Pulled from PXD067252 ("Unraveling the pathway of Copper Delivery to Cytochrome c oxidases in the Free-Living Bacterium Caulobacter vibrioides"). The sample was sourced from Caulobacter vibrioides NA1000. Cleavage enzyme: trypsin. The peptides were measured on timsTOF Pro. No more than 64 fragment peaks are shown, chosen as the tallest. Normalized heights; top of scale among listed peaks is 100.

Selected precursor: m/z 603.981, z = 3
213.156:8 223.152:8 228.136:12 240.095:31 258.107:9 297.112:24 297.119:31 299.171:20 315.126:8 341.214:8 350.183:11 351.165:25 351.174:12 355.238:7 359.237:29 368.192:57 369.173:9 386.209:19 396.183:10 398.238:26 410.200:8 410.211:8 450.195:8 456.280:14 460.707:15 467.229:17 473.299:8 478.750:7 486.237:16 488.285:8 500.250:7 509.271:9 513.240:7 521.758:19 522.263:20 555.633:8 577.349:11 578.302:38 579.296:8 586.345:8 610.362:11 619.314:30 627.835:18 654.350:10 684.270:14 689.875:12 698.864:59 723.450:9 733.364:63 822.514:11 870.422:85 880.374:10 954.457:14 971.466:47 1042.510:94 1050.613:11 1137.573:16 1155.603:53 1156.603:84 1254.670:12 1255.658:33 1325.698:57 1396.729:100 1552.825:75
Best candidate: EQGVAAVIATHNMELAR (very strong)
Chemical formula: C76H128N24O25S
Monoisotopic mass: 1808.9203 Da
Protein match: Lipoprotein-releasing system ATP-binding protein LolD 2 (lolD2, Q9A6Z7)
Species: Caulobacter vibrioides
Precursor neutral mass: 1808.921 Da
Order not shown by the fragments: E1-Q2, L15-R17
Identified fragments: 359.237 y3, 488.285 y4, 619.314 y5, 733.364 y6, 870.422 y7, 971.466 y8, 486.237 y8^2, 1042.510 y9, 521.758 y9^2, 1155.603 y10, 578.302 y10^2, 1254.670 y11, 627.835 y11^2, 1325.698 y12, 1396.729 y13, 698.864 y13^2, 1552.825 y15, 258.107 b2, 315.126 b3, 954.457 y8-17, 513.240 y9-17^2, 1137.573 y10-18, 654.350 y12-18^2, 689.875 y13-18^2, 240.095 b2-18, 297.119 b3-18, 396.183 b4-18, 467.229 b5-18, 228.136 internal GVA, 299.171 internal GVAA, 341.214 internal VAAV, 522.263 y9^2 iso1